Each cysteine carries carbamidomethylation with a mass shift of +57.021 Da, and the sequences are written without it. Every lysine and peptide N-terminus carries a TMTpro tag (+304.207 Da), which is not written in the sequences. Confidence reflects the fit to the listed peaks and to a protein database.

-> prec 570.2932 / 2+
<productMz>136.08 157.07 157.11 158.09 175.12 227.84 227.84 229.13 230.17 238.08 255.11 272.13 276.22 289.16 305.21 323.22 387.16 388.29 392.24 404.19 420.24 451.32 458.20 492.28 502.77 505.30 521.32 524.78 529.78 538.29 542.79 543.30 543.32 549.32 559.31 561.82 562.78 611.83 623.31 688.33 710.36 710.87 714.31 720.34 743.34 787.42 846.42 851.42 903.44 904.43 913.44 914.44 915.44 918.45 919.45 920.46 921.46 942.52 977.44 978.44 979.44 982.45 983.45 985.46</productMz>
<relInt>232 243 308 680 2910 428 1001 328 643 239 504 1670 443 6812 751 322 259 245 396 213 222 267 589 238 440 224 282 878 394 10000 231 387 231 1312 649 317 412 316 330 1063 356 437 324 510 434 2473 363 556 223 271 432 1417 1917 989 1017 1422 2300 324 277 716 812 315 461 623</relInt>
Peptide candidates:
1) M[+15.9949]GNLDNR (prob. 0.99)
Modified residues: oxidation on M1 | Mass error: -0.6 ppm | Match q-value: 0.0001 | Source protein: ATP-binding cassette sub-family D member 3 (ABCD3, P28288) | Residues: 175-181 | Species: Homo sapiens | Measured neutral mass: 1138.572 Da | Order taken from the database: G2-N3
Annotation: 175.12 is y1; 289.16 is y2; 404.19 is y3; 688.33 is y6; 623.31 is b3; 851.42 is b5; 157.11 is y1-H2O; 158.09 is y1-NH3; 272.13 is y2-NH3; 387.16 is y3-NH3; 559.31 is b3-CH4SO; 787.42 is b5-CH4SO; 538.29 is parent-CH4SO 2+; 305.21 is tag ion

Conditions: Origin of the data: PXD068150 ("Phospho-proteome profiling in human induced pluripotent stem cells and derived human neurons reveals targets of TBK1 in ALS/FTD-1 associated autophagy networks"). Species of origin: Homo sapiens. Sample conditions: method: TMTpro 18-plex, Orbitrap HCD MS2. Cleavage enzyme: trypsin. MS2 fragmentation method: HCD.